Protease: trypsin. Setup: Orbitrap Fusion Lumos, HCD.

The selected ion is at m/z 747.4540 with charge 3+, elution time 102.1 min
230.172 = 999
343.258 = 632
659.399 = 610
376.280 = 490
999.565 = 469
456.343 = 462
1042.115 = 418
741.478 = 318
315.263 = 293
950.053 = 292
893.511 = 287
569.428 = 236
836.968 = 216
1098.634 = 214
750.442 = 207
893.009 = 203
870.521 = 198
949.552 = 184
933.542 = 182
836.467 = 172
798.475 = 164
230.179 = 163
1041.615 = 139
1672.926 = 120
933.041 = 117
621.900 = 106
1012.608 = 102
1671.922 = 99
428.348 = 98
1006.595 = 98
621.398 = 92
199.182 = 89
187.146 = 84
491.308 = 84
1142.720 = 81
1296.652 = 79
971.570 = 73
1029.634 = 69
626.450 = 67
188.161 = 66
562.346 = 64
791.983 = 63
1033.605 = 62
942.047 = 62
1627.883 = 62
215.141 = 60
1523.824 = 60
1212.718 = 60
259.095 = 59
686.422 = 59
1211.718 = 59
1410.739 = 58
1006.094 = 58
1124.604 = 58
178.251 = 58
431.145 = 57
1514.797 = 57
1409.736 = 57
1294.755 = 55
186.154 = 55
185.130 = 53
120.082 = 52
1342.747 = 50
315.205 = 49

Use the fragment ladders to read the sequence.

For precursor m/z 747.4540 and charge 3+: neutral mass 2239.340 Da.

Stepping through the y ions from the C-terminus, beginning from water plus a proton (19.018):
y1 376.280: +357.262 = K(+229.16)
y2 491.308: +115.028 = D
y3 562.346: +71.038 = A
y4 659.399: +97.053 = P
y(n) 1029.634: +370.235 = residues left unassigned
y(n) 1142.720: +113.086 = L/I
y(n) 1671.922: +529.202 = residues left unassigned
What remains between the final y ion and the whole peptide (MH+)? 568.43 = residues left unassigned

b series, N-terminal end first, starting from the mass of a proton (1.007):
b1 343.258: +342.251 = L/I with the terminal +229.16
b2 456.343: +113.085 = L/I
b3 569.428: +113.085 = L/I
b4 626.450: +57.022 = G
b5 741.478: +115.028 = D
b6 870.521: +129.043 = E
b7 999.565: +129.044 = E
b8 1098.634: +99.069 = V
b9 1211.718: +113.084 = L/I

Combined: (+229.16)-LLLGDEEVL<gap 370.235>PADK(+229.16). These steps give only the mass of each gap. Any L could be I.

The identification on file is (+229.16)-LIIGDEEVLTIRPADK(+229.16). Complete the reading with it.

370.235 Da is TIR, whose residues add up to 370.233.
Whole peptide: calculated 2239.319 Da, measured 2239.340.

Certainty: 0.99
Annotated peaks:
376.280	y(1)
491.308	y(2)
562.346	y(3)
659.399	y(4)
1029.634	y(7)
1142.720	y(8)
621.398	y(9)++
750.442	y(11)++
1671.922	y(13)
836.467	y(13)++
893.009	y(14)++
949.552	y(15)++
343.258	b(1)
456.343	b(2)
569.428	b(3)
626.450	b(4)
741.478	b(5)
870.521	b(6)
999.565	b(7)
1098.634	b(8)
1211.718	b(9)
933.041	b(15)++
798.475	y(5)-NH3
1012.608	y(7)-NH3
1294.755	b(10)-H2O
315.263	a(1)
428.348	a(2)
971.570	a(7)
187.146	internal LT-CO
215.141	internal LT
259.095	internal EE
431.145	internal GDEE
230.172	whole tag
621.900	y(9)++ isotope
836.968	y(13)++ isotope
893.511	y(14)++ isotope
933.542	b(15)++ isotope
950.053	y(15)++ isotope
1212.718	b(9) isotope
1672.926	y(13) isotope